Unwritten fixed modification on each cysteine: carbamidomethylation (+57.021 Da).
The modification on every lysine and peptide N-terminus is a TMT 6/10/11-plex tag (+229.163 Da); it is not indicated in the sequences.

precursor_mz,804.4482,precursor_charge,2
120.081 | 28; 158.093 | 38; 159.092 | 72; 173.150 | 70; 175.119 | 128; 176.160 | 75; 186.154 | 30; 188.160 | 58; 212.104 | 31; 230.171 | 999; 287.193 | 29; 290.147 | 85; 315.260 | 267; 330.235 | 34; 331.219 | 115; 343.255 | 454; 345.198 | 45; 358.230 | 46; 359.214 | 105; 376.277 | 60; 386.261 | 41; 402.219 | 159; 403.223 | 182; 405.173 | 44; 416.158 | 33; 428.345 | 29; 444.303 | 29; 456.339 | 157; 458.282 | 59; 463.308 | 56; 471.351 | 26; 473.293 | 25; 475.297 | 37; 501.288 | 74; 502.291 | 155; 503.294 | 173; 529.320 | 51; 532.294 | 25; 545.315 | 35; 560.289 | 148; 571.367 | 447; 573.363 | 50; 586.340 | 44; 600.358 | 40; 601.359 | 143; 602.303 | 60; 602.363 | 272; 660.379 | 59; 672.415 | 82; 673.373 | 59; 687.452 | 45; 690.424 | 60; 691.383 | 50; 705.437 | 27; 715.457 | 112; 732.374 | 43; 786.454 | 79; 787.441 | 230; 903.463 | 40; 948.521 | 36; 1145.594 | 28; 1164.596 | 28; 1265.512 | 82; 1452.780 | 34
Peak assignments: 376.277 [y1+], 463.308 [y2+], 705.437 [y4+], 948.521 [y6+], 1164.596 [y8+], 331.219 [b1+], 444.303 [b2+], 660.379 [b4+], 903.463 [b6+], 1145.594 [b8+], 230.171 [intact tag]
Possible identities:
* TITDNELESK: 90%
Precursor mass error: -0.1 ppm; Bond coverage: 6 of 9; Source protein: Spindle pole body component 110 (SPC110, P32380); Precursor neutral mass: 1606.882 Da; Order not shown by the fragments: T3-D4, N5-E6, L7-E8

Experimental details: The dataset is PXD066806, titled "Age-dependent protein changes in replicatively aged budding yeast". The sample under study is from Saccharomyces cerevisiae. Recorded for this sample: strain: BY4743 (diploid); material: isolated nuclei. Digestion enzyme: trypsin. The spectra were recorded on Q Exactive.